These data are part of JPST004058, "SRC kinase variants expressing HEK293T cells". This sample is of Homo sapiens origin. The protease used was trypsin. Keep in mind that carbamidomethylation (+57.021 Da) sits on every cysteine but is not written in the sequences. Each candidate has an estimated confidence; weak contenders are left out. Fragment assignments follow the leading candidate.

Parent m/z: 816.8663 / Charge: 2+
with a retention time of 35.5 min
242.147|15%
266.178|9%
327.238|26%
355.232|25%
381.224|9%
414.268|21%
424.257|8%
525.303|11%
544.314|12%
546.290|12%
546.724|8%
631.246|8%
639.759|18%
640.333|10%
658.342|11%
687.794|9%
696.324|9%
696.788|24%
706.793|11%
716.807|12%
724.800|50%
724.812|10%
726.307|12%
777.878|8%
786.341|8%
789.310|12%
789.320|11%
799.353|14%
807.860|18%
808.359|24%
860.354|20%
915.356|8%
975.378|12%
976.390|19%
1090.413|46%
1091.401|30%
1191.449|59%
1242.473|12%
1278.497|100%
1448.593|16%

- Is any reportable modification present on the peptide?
  Yes, this peptide carries phosphorylation on Y10.

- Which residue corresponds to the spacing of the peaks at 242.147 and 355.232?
  The gap is 113.085, which matches leucine or isoleucine (L/I), residue mass 113.084.

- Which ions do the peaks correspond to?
  y4 546.290; y5 789.320; y6 860.354; y7 975.378; y8 1090.413; y9 1191.449; y10 1278.497; y10^2 639.759; y12 1448.593; y12^2 724.800; b3 242.147; b4 355.232; b7 658.342; y10-NH3^2 631.246; b5-H2O 424.257; b6-H2O 525.303; b7-H2O 640.333; a4 327.238; p-H2O^2 807.860; p-NH3^2 808.359

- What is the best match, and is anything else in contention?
  * ALGLSTDDAY(+79.97)EELR [99%]

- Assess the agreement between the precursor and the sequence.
  Computed m/z 816.8613, giving +6.2 ppm error.

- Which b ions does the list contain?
  b3, b4 and b7.

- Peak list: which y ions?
  y4, y5, y6, y7, y8, y9, y10 and y12.

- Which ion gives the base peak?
  The peak at m/z 1278.497 belongs to y10, i.e. the last 10 residues (STDDAYEELR), charge 1+.